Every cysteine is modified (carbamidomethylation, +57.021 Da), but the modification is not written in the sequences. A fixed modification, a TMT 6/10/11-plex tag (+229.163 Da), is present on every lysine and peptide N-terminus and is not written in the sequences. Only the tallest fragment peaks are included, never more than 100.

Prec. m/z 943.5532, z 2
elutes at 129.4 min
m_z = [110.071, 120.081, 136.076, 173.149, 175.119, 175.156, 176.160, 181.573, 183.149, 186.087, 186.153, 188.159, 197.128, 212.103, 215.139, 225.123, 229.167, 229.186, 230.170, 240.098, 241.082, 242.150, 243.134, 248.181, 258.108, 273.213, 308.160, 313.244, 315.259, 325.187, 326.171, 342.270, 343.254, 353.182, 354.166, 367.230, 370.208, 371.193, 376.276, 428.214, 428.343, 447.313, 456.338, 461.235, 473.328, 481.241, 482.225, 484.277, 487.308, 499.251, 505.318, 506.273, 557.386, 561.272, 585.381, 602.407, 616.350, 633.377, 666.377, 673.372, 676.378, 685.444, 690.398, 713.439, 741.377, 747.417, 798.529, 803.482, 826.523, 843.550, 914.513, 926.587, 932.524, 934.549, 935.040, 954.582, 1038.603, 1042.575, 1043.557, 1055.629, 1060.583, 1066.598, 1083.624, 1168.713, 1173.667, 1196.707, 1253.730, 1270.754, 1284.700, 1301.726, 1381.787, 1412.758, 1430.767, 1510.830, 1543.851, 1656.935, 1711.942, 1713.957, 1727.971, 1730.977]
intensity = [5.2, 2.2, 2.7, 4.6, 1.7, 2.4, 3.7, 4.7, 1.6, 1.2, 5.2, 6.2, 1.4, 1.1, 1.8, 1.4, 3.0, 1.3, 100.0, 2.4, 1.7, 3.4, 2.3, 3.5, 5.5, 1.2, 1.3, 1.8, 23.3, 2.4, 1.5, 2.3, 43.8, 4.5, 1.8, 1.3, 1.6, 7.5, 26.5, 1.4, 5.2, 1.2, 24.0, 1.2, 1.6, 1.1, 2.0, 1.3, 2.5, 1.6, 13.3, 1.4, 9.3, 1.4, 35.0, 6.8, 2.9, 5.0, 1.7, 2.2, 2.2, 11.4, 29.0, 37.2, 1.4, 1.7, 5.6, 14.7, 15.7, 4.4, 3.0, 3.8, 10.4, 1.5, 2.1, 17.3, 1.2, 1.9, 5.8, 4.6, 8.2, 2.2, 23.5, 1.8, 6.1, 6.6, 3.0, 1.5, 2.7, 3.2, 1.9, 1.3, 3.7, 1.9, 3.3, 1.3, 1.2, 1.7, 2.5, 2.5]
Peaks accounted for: 376.276 [y1] | 505.318 [y2] | 633.377 [y3] | 690.398 [y4] | 803.482 [y5] | 932.524 [y6] | 1060.583 [y7] | 1173.667 [y8] | 1301.726 [y9] | 1430.767 [y10] | 1543.851 [y11] | 343.254 [b1] | 456.338 [b2] | 585.381 [b3] | 713.439 [b4] | 826.523 [b5] | 954.582 [b6] | 1083.624 [b7] | 1196.707 [b8] | 1253.730 [b9] | 1381.787 [b10] | 1510.830 [b11] | 487.308 [y2-H2O] | 616.350 [y3-NH3] | 673.372 [y4-NH3] | 914.513 [y6-H2O] | 1042.575 [y7-H2O] | 1043.557 [y7-NH3] | 1284.700 [y9-NH3] | 1412.758 [y10-H2O] | 1066.598 [b7-NH3] | 315.259 [a1] | 428.343 [a2] | 557.386 [a3] | 685.444 [a4] | 798.529 [a5] | 926.587 [a6] | 1055.629 [a7] | 1168.713 [a8] | 934.549 [parent-H2O++] | 935.040 [parent-NH3++] | 186.087 [int. GQ] | 215.139 [int. LE-CO] | 225.123 [int. LE-H2O] | 240.098 [int. EQ-H2O] | 242.150 [int. QL] | 243.134 [int. LE] | 258.108 [int. EQ] | 353.182 [int. LEQ-H2O] | 370.208 [int. QLQ] | 371.193 [int. LEQ] | 428.214 [int. QEIG] | 484.277 [int. LEQL] | 499.251 [int. EQLQ] | 230.170 [tag ion]
Proposed peptide: LLEQLQEIGQEK
Probability: 0.99
Elemental formula: C78[13C]8H146N18[15N]2O26
Monoisotopic mass: 1885.0926 Da
Precursor error: -0.4 ppm
Explained intensity: 84%
Backbone bonds with an ion: 11 of 11
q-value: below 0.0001
Source protein: GRIP1-associated protein 1 (Gripap1, Q8VD04)
Species: Mus musculus
Observed mass: 1885.092 Da

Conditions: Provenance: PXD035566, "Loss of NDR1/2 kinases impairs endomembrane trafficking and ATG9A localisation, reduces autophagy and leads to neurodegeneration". The sample originates from Mus musculus. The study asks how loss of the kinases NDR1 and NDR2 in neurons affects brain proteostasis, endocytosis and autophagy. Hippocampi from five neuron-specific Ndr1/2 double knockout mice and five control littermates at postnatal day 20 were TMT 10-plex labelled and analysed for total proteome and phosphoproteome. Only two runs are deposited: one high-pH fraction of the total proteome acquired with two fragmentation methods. The digest was prepared with trypsin. The instrument was Orbitrap Eclipse, and the fragmentation method was HCD.